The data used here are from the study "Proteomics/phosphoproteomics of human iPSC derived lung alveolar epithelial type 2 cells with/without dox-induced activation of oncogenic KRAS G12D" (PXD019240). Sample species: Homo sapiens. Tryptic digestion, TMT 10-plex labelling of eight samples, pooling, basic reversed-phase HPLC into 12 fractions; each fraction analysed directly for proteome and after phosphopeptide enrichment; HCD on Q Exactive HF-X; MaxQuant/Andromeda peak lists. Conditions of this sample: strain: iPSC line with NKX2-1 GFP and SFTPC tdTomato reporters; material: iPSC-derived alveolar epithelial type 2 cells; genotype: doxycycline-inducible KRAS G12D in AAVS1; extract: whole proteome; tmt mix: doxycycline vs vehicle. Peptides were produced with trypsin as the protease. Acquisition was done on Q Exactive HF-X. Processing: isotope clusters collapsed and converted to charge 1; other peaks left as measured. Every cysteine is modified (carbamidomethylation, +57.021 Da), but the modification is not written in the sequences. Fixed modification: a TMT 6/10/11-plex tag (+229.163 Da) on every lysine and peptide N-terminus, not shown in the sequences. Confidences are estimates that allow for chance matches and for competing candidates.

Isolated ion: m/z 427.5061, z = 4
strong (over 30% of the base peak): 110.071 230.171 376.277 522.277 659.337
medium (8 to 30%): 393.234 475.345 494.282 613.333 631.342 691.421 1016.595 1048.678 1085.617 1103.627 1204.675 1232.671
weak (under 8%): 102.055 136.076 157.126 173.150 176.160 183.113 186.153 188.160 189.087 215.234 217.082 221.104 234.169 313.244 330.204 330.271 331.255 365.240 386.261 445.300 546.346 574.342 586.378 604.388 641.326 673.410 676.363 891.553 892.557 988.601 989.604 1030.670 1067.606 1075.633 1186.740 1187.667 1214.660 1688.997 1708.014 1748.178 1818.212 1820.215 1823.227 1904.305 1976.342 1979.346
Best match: YEHKSEVK, 99%
Calculated monoisotopic mass: 1705.9972 Da; Share of listed intensity explained: 85%; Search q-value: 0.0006; Organism: Homo sapiens; Neutral mass: 1705.995 Da
Fragment ions: 376.28: y_1 | 475.35: y_2 | 604.39: y_3 | 691.42: y_4 | 1048.68: y_5 | 393.23: b_1 | 522.28: b_2 | 659.34: b_3 | 1016.60: b_4 | 1103.63: b_5 | 1232.67: b_6 | 586.38: y_3-H2O | 673.41: y_4-H2O | 1030.67: y_5-H2O | 641.33: b_3-H2O | 1085.62: b_5-H2O | 1214.66: b_6-H2O | 365.24: a_1 | 494.28: a_2 | 631.34: a_3 | 988.60: a_4 | 1075.63: a_5 | 1204.68: a_6 | 189.09: internal SE-CO | 217.08: internal SE | 445.30: internal KS | 574.34: internal KSE | 102.06: Imm-E | 110.07: Imm-H | 136.08: Imm-Y | 230.17: cleaved tag | 989.60: a_4 iso1